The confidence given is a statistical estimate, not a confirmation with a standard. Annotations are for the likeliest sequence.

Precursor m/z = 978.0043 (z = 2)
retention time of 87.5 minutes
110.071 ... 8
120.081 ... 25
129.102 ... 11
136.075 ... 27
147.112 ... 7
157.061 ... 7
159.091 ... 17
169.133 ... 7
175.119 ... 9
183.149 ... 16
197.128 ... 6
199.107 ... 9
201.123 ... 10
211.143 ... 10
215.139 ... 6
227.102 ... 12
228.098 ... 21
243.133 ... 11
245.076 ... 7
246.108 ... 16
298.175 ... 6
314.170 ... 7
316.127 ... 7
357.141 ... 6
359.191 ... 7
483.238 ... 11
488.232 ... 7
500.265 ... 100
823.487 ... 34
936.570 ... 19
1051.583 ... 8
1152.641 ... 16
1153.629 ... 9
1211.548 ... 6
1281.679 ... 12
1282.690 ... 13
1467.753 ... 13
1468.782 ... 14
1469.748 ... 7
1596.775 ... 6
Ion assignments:
* 157.061 = b2-H2O
* 159.091 = immonium W
* 175.119 = y1
* 183.149 = internal LP-CO
* 211.143 = internal LP
* 215.139 = internal LE-CO
* 228.098 = b3-H2O
* 243.133 = internal LE
* 246.108 = b3
* 314.170 = internal ALE
* 316.127 = internal EW
* 359.191 = b4
* 483.238 = y4-NH3
* 488.232 = b5
* 500.265 = y4
* 823.487 = y7
* 936.570 = y8
* 1051.583 = y9
* 1152.641 = y10
* 1211.548 = b11-H2O
* 1281.679 = y11
* 1282.690 = y11 M+1
* 1467.753 = y12
Interpretation: SSALEWETDLPLLPPMR
Confidence in the match: 99%
Other candidates: nothing close
Mods: none
Formula: C88H139N21O27S
Theoretical neutral mass: 1953.9870 Da
Precursor error: +3.6 ppm
Bonds covered: 10 of 16
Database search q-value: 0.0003
Protein: E3 ubiquitin-protein ligase UBR1 (Ubr1, Q9VX91)
Taxon: Drosophila melanogaster

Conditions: The sample originates from Drosophila melanogaster. The peptides come from proteins digested with trypsin. Setup: Q Exactive, HCD.